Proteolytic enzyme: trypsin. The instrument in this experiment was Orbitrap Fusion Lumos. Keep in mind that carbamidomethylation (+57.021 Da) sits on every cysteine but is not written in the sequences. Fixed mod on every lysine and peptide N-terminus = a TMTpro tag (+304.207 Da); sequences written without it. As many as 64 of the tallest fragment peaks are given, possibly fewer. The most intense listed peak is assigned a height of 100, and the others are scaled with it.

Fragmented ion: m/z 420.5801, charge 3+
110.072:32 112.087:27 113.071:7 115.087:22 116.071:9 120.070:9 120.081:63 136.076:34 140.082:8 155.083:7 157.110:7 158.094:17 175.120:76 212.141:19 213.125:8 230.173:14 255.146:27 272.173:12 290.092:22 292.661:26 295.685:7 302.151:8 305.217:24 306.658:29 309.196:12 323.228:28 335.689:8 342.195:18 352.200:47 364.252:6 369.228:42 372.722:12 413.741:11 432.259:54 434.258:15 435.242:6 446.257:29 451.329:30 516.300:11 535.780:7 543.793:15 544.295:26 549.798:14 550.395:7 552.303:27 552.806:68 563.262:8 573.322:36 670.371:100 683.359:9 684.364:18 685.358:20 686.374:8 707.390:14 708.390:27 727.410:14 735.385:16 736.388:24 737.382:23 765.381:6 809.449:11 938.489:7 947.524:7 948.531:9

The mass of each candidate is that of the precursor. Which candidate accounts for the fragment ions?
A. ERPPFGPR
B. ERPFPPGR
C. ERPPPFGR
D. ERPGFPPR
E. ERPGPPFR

ERPGFPPR, labeled D. Matches among the b and y ions: 8 for A, 7 for B, 7 for C, 12 for D and 9 for E.

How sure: confident
Labelled peaks:
112.09	R-NH3 immonium
120.08	F immonium
157.11	y1-H2O
158.09	y1-NH3
175.12	y1
255.15	y2-NH3
272.17	y2
295.69	b2 2+
302.15	int PGF
305.22	tag ion
335.69	y6 2+
352.20	y3-NH3
369.23	y3
372.72	b4 2+
413.74	y7 2+
434.26	b1
446.26	b5 2+
516.30	y4
573.32	y5
670.37	y6
727.41	b4-NH3
809.45	y7-NH3